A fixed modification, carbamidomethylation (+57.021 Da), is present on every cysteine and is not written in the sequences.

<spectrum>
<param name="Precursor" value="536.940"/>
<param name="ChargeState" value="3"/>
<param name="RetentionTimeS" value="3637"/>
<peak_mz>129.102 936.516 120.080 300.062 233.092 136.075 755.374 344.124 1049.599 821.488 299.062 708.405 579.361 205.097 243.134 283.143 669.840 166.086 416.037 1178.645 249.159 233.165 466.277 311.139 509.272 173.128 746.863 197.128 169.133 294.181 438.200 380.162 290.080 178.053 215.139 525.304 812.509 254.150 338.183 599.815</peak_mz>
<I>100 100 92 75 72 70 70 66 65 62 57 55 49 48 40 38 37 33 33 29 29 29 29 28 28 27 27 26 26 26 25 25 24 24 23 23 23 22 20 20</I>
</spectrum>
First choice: VGNCEIDLEIKRY
How sure: 0.99
Alternative assignments: nothing close
Mods: only the fixed ones | Chemical formula: C69H113N19O23S | Calculated monoisotopic mass: 1607.7977 Da | Share of listed intensity explained: 49% | Cleavages seen: 10 of 12 | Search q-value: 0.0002 | Order not shown by the fragments: G2-N3, R12-Y13
Marked peaks: 129.102 a2 | 136.075 immonium Y | 215.139 int(EI-CO) | 243.134 int(EI) | 290.080 int(CE) | 338.183 y2 | 466.277 y3 | 525.304 y8++ | 579.361 y4 | 669.840 y10++ | 708.405 y5 | 746.863 y12-NH3++ | 755.374 y12++ | 821.488 y6 | 936.516 y7 | 1049.599 y8 | 1178.645 y9

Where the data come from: The sample was taken from Homo sapiens. Proteins were proteolysed with chymotrypsin. Run on Orbitrap Eclipse, fragmented with HCD.